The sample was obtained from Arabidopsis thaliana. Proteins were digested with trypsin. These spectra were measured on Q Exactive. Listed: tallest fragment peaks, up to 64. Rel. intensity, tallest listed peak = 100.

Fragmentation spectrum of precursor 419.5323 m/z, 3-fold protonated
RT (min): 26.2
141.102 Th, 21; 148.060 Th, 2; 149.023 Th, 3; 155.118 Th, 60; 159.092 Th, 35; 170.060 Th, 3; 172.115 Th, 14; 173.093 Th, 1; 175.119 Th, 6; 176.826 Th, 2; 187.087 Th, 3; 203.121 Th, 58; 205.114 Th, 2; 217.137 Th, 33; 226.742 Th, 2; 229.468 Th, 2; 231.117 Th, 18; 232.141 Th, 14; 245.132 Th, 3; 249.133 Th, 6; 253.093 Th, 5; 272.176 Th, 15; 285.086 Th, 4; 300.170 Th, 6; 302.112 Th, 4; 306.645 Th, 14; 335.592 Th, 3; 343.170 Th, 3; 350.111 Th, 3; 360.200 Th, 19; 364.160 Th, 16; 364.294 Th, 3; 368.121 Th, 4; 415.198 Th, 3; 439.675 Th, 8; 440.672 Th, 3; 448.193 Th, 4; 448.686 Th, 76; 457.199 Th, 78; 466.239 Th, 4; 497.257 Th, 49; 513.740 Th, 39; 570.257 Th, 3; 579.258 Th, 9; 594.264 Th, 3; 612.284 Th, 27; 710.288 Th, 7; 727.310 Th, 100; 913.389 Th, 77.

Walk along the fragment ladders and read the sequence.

Precursor (3+) at m/z 419.5323: neutral mass 1255.575 Da.

Beginning at water plus a proton (19.018), read the y ions from the C-terminus:
y1 175.119: +156.101 = R
y2 232.141: +57.022 = G
y3 360.200: +128.059 = Q
y4 497.257: +137.057 = H
y5 612.284: +115.027 = D
y6 727.310: +115.026 = D
y7 913.389: +186.079 = W
From the last y ion up to MH+: 343.19 = residues left unassigned

Result: <343.19>WDDHQGR, incomplete where a mass is shown.

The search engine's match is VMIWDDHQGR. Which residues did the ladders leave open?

Gap 343.19 -> VMI (343.193)
Its calculated mass is 1255.577 Da, and the precursor gives 1255.575.

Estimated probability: 0.99
Fragment matches: 175.119 is y1, 232.141 is y2, 360.200 is y3, 497.257 is y4, 249.133 is y4^2, 612.284 is y5, 306.645 is y5^2, 727.310 is y6, 364.160 is y6^2, 913.389 is y7, 457.199 is y7^2, 513.740 is y8^2, 579.258 is y9^2, 231.117 is b2, 343.170 is y3-NH3, 710.288 is y6-NH3, 448.193 is y7-H2O^2, 448.686 is y7-NH3^2, 570.257 is y9-H2O^2, 203.121 is a2, 217.137 is int. MI-CO, 245.132 is int. MI, 253.093 is int. DH, 272.176 is int. IW-CO, 300.170 is int. IW, 302.112 is int. WD, 368.121 is int. DDH, 415.198 is int. IWD, 159.092 is immonium W